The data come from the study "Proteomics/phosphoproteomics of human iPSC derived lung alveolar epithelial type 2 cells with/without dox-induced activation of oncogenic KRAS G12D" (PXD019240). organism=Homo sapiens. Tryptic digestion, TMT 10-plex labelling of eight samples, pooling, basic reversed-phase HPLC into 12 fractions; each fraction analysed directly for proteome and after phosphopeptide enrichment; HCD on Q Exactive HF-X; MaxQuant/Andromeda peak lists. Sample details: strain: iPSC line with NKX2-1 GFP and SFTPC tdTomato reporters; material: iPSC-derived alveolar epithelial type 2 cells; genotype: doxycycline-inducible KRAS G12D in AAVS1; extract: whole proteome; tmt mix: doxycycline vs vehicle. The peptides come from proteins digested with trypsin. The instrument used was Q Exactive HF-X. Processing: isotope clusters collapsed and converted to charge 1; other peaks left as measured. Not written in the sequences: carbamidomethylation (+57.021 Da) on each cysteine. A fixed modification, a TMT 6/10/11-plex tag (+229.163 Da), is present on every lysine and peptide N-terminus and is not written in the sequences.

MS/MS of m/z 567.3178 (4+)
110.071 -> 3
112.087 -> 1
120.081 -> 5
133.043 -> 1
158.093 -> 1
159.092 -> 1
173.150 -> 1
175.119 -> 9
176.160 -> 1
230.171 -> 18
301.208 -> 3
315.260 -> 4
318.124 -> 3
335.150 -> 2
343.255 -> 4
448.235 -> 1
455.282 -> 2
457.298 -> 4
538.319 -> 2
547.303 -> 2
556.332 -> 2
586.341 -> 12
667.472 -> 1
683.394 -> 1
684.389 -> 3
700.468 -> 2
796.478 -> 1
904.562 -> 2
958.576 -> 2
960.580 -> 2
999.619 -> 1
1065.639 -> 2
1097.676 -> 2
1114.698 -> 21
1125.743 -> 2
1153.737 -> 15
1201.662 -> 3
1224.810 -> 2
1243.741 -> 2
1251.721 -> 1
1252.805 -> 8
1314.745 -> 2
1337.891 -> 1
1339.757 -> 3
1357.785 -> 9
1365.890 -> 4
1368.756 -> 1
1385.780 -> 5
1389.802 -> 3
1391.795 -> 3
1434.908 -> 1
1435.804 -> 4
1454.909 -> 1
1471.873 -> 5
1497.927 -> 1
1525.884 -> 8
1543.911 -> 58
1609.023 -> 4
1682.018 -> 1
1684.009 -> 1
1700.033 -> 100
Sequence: APGTQFPSWHLDKAPR
Confidence: 90%
Mods: only the fixed ones
Molecular formula: C99[13C]8H162N26[15N]2O26
Monoisotopic mass: 2265.2424 Da
Error: -0.1 ppm
Share of listed intensity explained: 16%
Backbone bonds with an ion: 9 of 15
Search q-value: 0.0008
Precursor neutral mass: 2265.242 Da
Residues the ladder does not order: P2-G3, P7-S8, H10-D12, K13-P15
Interpreted peaks: 110.07: imm(H), 112.09: imm(R-NH3), 120.08: imm(F), 158.09: y1-NH3, 159.09: imm(W), 175.12: y1, 230.17: whole tag, 301.21: b1, 455.28: b3, 538.32: b4-H2O, 556.33: b4, 684.39: b5, 700.47: y4, 1065.64: y7, 1251.72: y8, 1435.80: y10